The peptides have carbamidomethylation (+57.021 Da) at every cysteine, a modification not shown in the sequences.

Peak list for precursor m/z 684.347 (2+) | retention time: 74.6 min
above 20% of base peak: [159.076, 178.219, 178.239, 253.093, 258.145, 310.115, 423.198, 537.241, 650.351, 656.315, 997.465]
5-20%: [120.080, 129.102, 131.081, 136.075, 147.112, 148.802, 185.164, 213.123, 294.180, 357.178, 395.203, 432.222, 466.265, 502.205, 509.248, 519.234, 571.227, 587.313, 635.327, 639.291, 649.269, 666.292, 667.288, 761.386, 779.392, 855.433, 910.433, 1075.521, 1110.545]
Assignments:
  120.080 F immonium
  129.102 y1-18
  131.081 a2
  147.112 y1
  159.076 b2
  258.145 b3
  294.180 y2
  357.178 int(PSTA)
  466.265 y4
  650.351 y6
  761.386 y7-18
  779.392 y7
  910.433 y8
  997.465 y9
  1110.545 y10
Plausible peptides:
1) SAVLSMEPSTAFK (confidence 99%)
Modified residues: none | Chemical formula: C60H98N14O20S | Monoisotopic mass: 1366.6803 Da | Explained intensity: 35% | Backbone bonds with an ion: 9 of 12 | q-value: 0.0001 | Neutral mass: 1366.679 Da

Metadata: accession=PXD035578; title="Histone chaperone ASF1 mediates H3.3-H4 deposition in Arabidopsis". The origin of the sample is Arabidopsis thaliana. Conditions of this sample: strain: Col-0; method: IP-MS, 140 min gradient, Orbitrap. Enzymatic digestion was performed using trypsin. Fragmentation | HCD.